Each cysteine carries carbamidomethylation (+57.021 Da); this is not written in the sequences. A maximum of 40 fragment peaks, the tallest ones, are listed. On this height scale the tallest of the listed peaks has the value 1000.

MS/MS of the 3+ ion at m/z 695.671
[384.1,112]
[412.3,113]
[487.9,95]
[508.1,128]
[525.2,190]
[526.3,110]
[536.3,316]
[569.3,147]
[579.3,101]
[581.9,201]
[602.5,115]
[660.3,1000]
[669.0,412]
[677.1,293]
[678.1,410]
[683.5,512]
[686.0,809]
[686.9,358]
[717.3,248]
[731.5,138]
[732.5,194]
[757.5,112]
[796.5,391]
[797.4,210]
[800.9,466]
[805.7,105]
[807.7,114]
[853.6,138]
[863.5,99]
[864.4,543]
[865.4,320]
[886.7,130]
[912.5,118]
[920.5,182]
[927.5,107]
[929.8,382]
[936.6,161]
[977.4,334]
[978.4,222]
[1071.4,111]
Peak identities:
m/z 1071.4: y9
m/z 536.3: y9²⁺
m/z 717.3: y12²⁺
m/z 800.9: y14²⁺
m/z 929.8: y16²⁺
m/z 508.1: b9²⁺
m/z 683.5: b12²⁺
Putative peptide: (+42.01)-ALEEPAVDM(+15.99)LHTVTDMVR, doubtful; else (+42.01)-ALEEPAVDMLHTVTDM(+15.99)VR, doubtful
The peaks do not settle the modification site.

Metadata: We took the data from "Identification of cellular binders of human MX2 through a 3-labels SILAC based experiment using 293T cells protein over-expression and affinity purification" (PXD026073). Material from Homo sapiens was analysed. The sample: strain: 293T; material: cell lysate; extract: streptavidin affinity purification. The peptides result from digestion with trypsin. Acquired on LTQ Orbitrap Velos. Fragment masses are of low resolution, good to about 0.5 m/z.